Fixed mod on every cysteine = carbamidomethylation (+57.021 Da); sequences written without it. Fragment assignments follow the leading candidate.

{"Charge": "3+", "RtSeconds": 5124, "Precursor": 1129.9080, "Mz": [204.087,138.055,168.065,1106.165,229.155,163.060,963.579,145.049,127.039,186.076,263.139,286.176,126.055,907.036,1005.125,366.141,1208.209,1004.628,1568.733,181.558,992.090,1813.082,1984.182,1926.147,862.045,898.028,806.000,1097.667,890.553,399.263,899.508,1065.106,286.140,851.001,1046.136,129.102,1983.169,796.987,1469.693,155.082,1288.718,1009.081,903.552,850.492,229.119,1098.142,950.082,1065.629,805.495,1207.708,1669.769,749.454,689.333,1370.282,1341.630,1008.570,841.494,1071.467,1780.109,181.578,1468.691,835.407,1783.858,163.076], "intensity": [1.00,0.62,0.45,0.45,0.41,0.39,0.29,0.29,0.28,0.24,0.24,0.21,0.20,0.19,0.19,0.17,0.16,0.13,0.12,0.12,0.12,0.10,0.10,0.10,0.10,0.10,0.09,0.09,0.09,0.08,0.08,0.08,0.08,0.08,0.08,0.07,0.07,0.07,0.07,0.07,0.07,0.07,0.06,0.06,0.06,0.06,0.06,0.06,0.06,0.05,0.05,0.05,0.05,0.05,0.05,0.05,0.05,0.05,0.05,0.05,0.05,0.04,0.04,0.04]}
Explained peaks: 138.055 HexNAc fragment oxonium; 155.082 GP internal; 168.065 HexNAc-2H2O oxonium; 186.076 HexNAc-H2O oxonium; 204.087 HexNAc oxonium; 229.155 y2; 286.176 y3; 366.141 HexHexNAc oxonium; 399.263 y4; 796.987 y15 2+; 805.495 b15 2+; 806.000 b15 2+ isotope; 862.045 b16 2+; 890.553 b17 2+; 1004.628 Y0 2+; 1005.125 Y0 2+ isotope; 1106.165 Y1 2+; 1207.708 Y2 2+; 1208.209 Y2 2+ isotope; 1288.718 Y3 2+; 1780.109 b17
Putative peptide: SKTVIGKARLNN[Glycan:HexNAc2Hex6]ITIIGPL via the M+1 peak - good, 90%
Formula: C142H248N28O65; Monoisotopic mass: 3385.6961 Da; Intensity explained: 52%; Bonds covered: 4 of 18; Measured neutral mass: 3386.702 Da (M+1 peak); Residues whose order the peaks leave open: S1-V4, I5-I15, P18-L19

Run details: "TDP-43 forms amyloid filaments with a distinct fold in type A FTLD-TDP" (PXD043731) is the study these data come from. The sample derives from Homo sapiens. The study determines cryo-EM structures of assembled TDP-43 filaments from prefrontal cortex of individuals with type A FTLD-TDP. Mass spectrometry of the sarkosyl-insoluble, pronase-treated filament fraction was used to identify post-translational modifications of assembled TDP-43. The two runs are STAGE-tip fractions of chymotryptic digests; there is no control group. enzyme=chymotrypsin. Measured on Orbitrap Eclipse (HCD).